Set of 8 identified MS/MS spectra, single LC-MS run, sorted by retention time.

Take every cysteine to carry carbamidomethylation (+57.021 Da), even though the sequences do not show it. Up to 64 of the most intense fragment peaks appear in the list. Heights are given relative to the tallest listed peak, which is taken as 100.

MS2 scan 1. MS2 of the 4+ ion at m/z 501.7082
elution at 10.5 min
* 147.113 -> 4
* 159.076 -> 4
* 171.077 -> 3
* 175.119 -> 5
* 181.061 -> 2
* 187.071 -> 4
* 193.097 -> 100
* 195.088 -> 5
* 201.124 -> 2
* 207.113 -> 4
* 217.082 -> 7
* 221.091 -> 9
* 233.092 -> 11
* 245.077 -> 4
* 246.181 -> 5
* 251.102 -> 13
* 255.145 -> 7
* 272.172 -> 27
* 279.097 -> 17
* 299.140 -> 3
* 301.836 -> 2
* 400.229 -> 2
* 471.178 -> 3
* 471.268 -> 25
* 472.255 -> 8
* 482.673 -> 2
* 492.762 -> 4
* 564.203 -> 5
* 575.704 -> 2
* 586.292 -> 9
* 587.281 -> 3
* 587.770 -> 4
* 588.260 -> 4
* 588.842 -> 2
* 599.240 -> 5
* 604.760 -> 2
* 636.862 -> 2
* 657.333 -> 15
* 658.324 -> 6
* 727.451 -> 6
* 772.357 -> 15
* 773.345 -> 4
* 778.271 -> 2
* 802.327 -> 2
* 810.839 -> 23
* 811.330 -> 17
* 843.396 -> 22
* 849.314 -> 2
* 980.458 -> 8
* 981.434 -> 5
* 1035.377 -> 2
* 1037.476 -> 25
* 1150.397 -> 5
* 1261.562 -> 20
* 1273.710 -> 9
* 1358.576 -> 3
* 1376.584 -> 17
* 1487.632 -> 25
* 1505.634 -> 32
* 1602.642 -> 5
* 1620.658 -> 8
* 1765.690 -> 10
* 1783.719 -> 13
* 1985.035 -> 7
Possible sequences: {"GYYDEDSHGHADADAQPR": "99%"}
Share of listed intensity explained: 76%
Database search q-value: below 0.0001
Protein match: Translation elongation factor IF5A C-terminal domain-containing protein (SMACR_01601, A0A8S8ZZ67)
Peak assignments:
| m/z | ion |
|---|---|
| 159.076 | int(AD-28) |
| 175.119 | y1 |
| 187.071 | int(AD) |
| 193.097 | a2 |
| 195.088 | int(HG) |
| 217.082 | int(DE-28) |
| 221.091 | b2 |
| 245.077 | int(DE) |
| 251.102 | int(YD-28) |
| 255.145 | y2-17 |
| 272.172 | y2 |
| 279.097 | int(YD) |
| 400.229 | y3 |
| 471.268 | y4 |
| 586.292 | y5 |
| 587.770 | y11^2 |
| 657.333 | y6 |
| 772.357 | y7 |
| 802.327 | y15-17^2 |
| 810.839 | y15^2 |
| 843.396 | y8 |
| 980.458 | y9 |
| 1037.476 | y10 |
| 1261.562 | y12 |
| 1358.576 | y13-18 |
| 1376.584 | y13 |
| 1487.632 | y14-18 |
| 1505.634 | y14 |
| 1602.642 | y15-18 |
| 1620.658 | y15 |
| 1783.719 | y16 |

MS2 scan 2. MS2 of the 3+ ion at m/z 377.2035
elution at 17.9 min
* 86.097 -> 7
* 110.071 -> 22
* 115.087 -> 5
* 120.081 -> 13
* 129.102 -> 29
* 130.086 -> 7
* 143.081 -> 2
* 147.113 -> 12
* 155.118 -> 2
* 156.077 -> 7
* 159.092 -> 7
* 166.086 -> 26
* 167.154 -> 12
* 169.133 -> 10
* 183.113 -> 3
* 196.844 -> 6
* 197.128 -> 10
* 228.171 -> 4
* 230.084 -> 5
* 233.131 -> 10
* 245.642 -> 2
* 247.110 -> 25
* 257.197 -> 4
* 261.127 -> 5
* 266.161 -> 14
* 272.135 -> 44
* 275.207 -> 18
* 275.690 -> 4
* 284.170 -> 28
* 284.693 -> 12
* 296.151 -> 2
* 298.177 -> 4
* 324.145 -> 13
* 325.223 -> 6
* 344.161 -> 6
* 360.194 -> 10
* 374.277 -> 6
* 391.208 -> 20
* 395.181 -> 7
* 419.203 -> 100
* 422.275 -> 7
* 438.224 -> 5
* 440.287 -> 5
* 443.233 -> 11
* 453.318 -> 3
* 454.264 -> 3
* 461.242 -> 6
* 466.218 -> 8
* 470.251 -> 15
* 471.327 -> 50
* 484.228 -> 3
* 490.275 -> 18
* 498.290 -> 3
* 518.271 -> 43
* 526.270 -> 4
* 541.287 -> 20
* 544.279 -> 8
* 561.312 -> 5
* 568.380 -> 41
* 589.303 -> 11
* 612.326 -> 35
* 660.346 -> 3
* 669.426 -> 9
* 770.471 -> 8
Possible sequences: {"RDFVAAWHK": "99%"}
Share of listed intensity explained: 56%
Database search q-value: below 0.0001
Protein match: Catalase-peroxidase (katG, A0A8S8ZXI8)
Peak assignments:
| m/z | ion |
|---|---|
| 110.071 | imm(H) |
| 115.087 | int(AA-28) |
| 120.081 | imm(F) |
| 129.102 | y1-18 |
| 130.086 | y1-17 |
| 143.081 | int(AA) |
| 147.113 | y1 |
| 159.092 | imm(W) |
| 266.161 | y2-18 |
| 272.135 | b2 |
| 284.170 | y2 |
| 296.151 | int(WH-28) |
| 324.145 | int(WH) |
| 391.208 | a3 |
| 395.181 | int(AWH) |
| 419.203 | b3 |
| 466.218 | int(AAWH) |
| 470.251 | y3 |
| 490.275 | a4 |
| 518.271 | b4 |
| 541.287 | y4 |
| 561.312 | a5 |
| 589.303 | b5 |
| 612.326 | y5 |
| 660.346 | b6 |
Likely interfering peptide: VM[Oxidation]LTTPPVKK, charge 3, m/z 377.23; its peaks: b2 247.110, y2 275.207, b3 360.194, y3 374.277, b4 461.242, y4 471.327, y5 568.380, y6 669.426, y7 770.471

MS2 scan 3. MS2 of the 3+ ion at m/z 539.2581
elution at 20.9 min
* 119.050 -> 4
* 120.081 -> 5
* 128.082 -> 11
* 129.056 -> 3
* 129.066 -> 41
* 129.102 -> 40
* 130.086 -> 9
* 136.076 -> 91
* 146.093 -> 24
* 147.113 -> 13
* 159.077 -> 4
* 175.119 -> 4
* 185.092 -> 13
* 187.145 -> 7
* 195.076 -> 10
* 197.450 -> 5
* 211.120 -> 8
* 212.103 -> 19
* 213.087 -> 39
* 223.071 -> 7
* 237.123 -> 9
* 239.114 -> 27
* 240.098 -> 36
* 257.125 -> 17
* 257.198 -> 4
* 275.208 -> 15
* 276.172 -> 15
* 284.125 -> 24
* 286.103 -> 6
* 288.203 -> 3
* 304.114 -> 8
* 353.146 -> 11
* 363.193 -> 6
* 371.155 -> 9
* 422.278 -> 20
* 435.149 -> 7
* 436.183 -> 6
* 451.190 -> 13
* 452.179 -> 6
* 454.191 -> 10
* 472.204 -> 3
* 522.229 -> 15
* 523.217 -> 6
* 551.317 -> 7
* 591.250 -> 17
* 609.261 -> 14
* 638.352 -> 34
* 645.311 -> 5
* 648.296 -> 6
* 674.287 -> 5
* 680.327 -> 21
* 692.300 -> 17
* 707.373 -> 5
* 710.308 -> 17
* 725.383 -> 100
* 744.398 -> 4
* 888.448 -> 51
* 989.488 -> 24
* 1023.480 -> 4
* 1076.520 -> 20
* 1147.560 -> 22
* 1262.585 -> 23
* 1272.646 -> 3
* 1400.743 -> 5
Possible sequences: {"QQPDASTYSSEFKK": "99%"}
Share of listed intensity explained: 75%
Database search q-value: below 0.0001
Protein match: Piwi domain-containing protein (SMACR_08605, A0A8S8ZP79)
Peak assignments:
| m/z | ion |
|---|---|
| 120.081 | imm(F) |
| 129.102 | y1-18 |
| 130.086 | y1-17 |
| 136.076 | imm(Y) |
| 147.113 | y1 |
| 159.077 | int(AS) |
| 185.092 | int(PD-28) |
| 213.087 | int(PD) |
| 239.114 | b2-18 |
| 240.098 | b2-17 |
| 257.125 | b2 |
| 257.198 | y2-18 |
| 275.208 | y2 |
| 276.172 | int(FK) |
| 284.125 | int(PDA) |
| 286.103 | int(SSE-18) |
| 304.114 | int(SSE) |
| 363.193 | y6^2 |
| 371.155 | int(PDAS) |
| 422.278 | y3 |
| 451.190 | b4-18 |
| 452.179 | b4-17 |
| 472.204 | int(PDAST) |
| 522.229 | b5-18 |
| 523.217 | b5-17 |
| 551.317 | y4 |
| 609.261 | b6-18 |
| 638.352 | y5 |
| 680.327 | y12^2 |
| 707.373 | y6-18 |
| 710.308 | b7-18 |
| 725.383 | y6 |
| 888.448 | y7 |
| 989.488 | y8 |
| 1076.520 | y9 |
| 1147.560 | y10 |
| 1262.585 | y11 |

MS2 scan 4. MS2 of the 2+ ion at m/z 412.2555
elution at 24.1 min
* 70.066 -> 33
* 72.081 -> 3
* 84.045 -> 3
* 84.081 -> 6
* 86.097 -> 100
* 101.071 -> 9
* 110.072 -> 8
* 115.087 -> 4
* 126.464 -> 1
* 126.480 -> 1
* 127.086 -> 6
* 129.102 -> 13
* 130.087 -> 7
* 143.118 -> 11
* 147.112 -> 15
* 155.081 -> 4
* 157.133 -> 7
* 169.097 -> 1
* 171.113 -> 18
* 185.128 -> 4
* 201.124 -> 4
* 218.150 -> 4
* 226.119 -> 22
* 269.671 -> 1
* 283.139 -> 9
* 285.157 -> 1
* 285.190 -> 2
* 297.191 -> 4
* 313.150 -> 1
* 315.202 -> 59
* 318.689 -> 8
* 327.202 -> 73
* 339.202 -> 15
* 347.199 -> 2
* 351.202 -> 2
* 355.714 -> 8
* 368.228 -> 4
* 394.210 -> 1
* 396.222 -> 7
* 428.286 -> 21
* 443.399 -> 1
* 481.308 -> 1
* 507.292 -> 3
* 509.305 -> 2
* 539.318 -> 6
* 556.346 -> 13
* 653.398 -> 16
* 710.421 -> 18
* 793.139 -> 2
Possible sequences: {"LGPQIPAK": "99%"}
Share of listed intensity explained: 93%
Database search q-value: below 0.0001
Protein match: Altered inheritance of mitochondria protein 21 (SMACR_03393, A0A8S8ZTY2)
Peak assignments:
| m/z | ion |
|---|---|
| 70.066 | imm(P) |
| 84.045 | imm(Q-17) |
| 84.081 | imm(K-17) |
| 86.097 | imm(L/I) |
| 101.071 | imm(Q) |
| 127.086 | int(GP-28) |
| 129.102 | y1-18 |
| 130.087 | y1-17 |
| 143.118 | a2 |
| 147.112 | y1 |
| 155.081 | int(GP) |
| 169.097 | int(PA) |
| 171.113 | b2 |
| 201.124 | y2-17 |
| 218.150 | y2 |
| 226.119 | int(PQ) |
| 283.139 | int(GPQ) |
| 297.191 | y3-18 |
| 315.202 | y3 |
| 318.689 | y6-17^2 |
| 327.202 | y6^2 |
| 339.202 | int(PQI) |
| 347.199 | y7-17^2 |
| 355.714 | y7^2 |
| 368.228 | a4 |
| 396.222 | b4 |
| 428.286 | y4 |
| 507.292 | int(PQIPA) |
| 509.305 | b5 |
| 539.318 | y5-17 |
| 556.346 | y5 |
| 653.398 | y6 |
| 710.421 | y7 |

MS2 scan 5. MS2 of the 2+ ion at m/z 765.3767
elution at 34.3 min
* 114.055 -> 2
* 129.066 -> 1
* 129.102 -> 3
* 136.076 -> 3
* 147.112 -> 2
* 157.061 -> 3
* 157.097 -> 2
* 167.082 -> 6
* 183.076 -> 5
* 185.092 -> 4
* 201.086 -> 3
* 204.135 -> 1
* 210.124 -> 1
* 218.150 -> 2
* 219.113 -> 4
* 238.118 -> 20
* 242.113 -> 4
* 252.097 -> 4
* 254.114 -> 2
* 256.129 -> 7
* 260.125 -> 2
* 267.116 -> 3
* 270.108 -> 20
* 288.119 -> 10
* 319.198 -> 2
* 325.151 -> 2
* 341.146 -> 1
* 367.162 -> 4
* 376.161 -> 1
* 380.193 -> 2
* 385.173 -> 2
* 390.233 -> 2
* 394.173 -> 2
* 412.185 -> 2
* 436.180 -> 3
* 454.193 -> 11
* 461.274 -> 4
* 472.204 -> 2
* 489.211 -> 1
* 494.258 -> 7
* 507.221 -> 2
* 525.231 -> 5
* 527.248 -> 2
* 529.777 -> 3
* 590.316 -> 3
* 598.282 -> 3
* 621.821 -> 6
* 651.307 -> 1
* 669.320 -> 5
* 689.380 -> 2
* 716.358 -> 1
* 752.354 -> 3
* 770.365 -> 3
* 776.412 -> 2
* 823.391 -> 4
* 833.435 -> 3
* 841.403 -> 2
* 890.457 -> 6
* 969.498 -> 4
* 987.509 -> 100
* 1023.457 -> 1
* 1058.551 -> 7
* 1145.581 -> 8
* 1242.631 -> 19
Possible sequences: {"[Acetyl]-ASSPSAPGGSVEAATAK": "99%"}
Share of listed intensity explained: 82%
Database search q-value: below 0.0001
Protein match: Bacterial surface antigen (D15) domain-containing protein (SMACR_03302, A0A8S9A088)
Peak assignments:
| m/z | ion |
|---|---|
| 114.055 | b1 |
| 129.102 | y1-18 |
| 147.112 | y1 |
| 157.097 | int(SP-28) |
| 167.082 | int(SP-18) |
| 183.076 | b2-18 |
| 185.092 | int(SP) |
| 201.086 | b2 |
| 218.150 | y2 |
| 238.118 | int(PSA-18) |
| 256.129 | int(PSA) |
| 260.125 | a3 |
| 270.108 | b3-18 |
| 288.119 | b3 |
| 319.198 | y3 |
| 367.162 | b4-18 |
| 380.193 | y8-17^2 |
| 385.173 | b4 |
| 390.233 | y4 |
| 454.193 | b5-18 |
| 461.274 | y5 |
| 472.204 | b5 |
| 494.258 | y11^2 |
| 525.231 | b6-18 |
| 527.248 | int(PGGSVE) |
| 529.777 | y12^2 |
| 590.316 | y6 |
| 621.821 | y14^2 |
| 689.380 | y7 |
| 776.412 | y8 |
| 833.435 | y9 |
| 890.457 | y10 |
| 969.498 | y11-18 |
| 987.509 | y11 |
| 1058.551 | y12 |
| 1145.581 | y13 |
| 1242.631 | y14 |

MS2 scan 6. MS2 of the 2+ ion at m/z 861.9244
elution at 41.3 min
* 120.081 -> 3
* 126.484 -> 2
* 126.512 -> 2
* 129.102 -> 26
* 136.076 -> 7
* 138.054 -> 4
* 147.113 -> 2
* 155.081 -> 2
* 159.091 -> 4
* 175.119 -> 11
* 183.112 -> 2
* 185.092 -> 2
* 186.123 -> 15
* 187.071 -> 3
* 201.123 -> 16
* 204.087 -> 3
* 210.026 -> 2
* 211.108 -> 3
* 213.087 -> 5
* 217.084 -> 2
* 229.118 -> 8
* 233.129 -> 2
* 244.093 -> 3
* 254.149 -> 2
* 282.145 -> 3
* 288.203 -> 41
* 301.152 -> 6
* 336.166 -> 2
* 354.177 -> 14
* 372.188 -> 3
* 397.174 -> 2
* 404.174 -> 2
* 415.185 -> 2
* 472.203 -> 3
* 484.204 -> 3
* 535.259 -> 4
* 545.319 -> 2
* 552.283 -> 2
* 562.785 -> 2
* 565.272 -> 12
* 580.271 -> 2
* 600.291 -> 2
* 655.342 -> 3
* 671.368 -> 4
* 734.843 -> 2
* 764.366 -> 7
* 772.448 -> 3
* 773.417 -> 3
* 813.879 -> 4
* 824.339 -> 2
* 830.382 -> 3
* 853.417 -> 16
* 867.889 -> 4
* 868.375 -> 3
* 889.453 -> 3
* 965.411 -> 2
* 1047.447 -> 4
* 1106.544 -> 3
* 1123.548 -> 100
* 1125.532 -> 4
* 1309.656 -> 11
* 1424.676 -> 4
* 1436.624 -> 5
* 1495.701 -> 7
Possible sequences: {"EVADGKPYVTEMDLR": "99%"}
Share of listed intensity explained: 58%
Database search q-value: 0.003
Protein match: Alpha-actinin (SMACR_02191, A0A8S8ZRK7)
Peak assignments:
| m/z | ion |
|---|---|
| 136.076 | imm(Y) |
| 175.119 | y1 |
| 186.123 | int(GK) |
| 187.071 | int(AD) |
| 201.123 | a2 |
| 211.108 | b2-18 |
| 229.118 | b2 |
| 244.093 | int(ADG) |
| 282.145 | b3-18 |
| 288.203 | y2 |
| 301.152 | int(DGK) |
| 372.188 | int(ADGK) |
| 397.174 | b4-18 |
| 415.185 | b4 |
| 472.203 | b5 |
| 600.291 | b6 |
| 764.366 | y6 |
| 853.417 | p-17^2 |
| 1123.548 | y9 |

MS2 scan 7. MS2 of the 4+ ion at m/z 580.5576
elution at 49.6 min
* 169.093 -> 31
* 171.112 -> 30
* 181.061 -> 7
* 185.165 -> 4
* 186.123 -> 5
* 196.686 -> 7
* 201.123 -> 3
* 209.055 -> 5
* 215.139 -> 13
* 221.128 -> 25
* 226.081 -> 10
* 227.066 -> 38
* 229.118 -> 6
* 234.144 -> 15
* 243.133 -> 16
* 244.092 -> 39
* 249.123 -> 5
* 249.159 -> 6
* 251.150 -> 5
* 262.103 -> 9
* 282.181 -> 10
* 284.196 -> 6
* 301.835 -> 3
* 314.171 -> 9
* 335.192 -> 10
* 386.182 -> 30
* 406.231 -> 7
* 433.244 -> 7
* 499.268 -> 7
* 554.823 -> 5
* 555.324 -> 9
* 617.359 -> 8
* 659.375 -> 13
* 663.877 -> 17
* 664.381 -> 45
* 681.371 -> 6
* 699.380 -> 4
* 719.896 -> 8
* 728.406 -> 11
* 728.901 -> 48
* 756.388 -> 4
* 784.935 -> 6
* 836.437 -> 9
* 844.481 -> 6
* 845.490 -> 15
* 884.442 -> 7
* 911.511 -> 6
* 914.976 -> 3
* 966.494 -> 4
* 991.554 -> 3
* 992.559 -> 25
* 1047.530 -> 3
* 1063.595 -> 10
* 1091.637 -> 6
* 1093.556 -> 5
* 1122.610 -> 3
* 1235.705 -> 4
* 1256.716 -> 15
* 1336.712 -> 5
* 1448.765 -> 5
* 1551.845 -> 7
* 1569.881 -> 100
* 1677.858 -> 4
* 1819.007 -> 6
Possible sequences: {"TFHLSLHEQNKLQTPALVEN": "90%"}
Share of listed intensity explained: 19%
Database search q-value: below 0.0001
Protein match: homocitrate synthase (SMACR_00737, A0A8S8ZY16)
Peak assignments:
| m/z | ion |
|---|---|
| 221.128 | a2 |
| 244.092 | y2-18 |
| 249.123 | b2 |
| 262.103 | y2 |
| 386.182 | b3 |
| 499.268 | b4 |
| 681.371 | b6-18 |
| 699.380 | b6 |
| 836.437 | b7 |
| 914.976 | b16-17^2 |
| 1093.556 | b9 |
| 1336.712 | y12-18 |
| 1448.765 | b12 |
| 1677.858 | b14 |
Likely interfering peptide: AVIEAFPRPVPGVATSK, charge 3, m/z 580.33; its peaks: b2 171.112, y2 234.144, b3 284.196, y3 335.192, y4 406.231, y7 659.375

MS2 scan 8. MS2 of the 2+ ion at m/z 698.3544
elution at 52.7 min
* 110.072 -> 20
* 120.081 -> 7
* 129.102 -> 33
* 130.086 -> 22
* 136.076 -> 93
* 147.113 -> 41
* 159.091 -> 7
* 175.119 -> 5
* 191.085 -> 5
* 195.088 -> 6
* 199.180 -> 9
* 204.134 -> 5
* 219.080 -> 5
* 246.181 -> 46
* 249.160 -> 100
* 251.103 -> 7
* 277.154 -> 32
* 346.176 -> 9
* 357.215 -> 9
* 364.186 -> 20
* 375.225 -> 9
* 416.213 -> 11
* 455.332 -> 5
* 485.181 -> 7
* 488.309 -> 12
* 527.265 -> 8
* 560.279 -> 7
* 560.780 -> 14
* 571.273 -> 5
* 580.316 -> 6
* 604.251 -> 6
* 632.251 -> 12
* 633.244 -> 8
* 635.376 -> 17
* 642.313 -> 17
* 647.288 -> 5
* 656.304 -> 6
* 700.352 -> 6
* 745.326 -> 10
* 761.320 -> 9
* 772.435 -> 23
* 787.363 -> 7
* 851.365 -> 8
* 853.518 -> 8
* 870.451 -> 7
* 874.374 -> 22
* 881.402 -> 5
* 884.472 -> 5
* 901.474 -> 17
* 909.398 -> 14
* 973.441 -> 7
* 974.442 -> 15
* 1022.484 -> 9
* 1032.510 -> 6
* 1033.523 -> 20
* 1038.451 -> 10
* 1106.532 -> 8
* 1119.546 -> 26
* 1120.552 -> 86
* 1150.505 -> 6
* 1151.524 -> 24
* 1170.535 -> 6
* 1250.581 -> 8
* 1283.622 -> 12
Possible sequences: {"LYSMEHFLEVK": "99%"}
Share of listed intensity explained: 57%
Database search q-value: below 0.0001
Protein match: aldehyde dehydrogenase (NAD(+)) (SMACR_03900, A0A8S8ZNS5)
Peak assignments:
| m/z | ion |
|---|---|
| 110.072 | imm(H) |
| 120.081 | imm(F) |
| 129.102 | y1-18 |
| 130.086 | y1-17 |
| 136.076 | imm(Y) |
| 147.113 | y1 |
| 191.085 | int(SM-28) |
| 219.080 | int(SM) |
| 246.181 | y2 |
| 249.160 | a2 |
| 251.103 | int(YS) |
| 277.154 | b2 |
| 346.176 | b3-18 |
| 357.215 | y3-18 |
| 364.186 | b3 |
| 375.225 | y3 |
| 485.181 | int(SMEH) |
| 488.309 | y4 |
| 560.279 | y9^2 |
| 635.376 | y5 |
| 761.320 | b6 |
| 772.435 | y6 |
| 901.474 | y7 |
| 1032.510 | y8 |
| 1119.546 | y9 |

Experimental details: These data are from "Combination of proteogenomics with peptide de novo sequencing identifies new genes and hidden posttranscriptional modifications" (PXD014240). Sampled organism(s): Sordaria macrospora. Recorded for this sample: strain: R19027 (wild type); genotype: wild type; genome: PRJNA391581; material: mycelium; time: 7 days; medium: BMM liquid medium; method: trypsin digestion, pH 8. The digest was prepared with trypsin.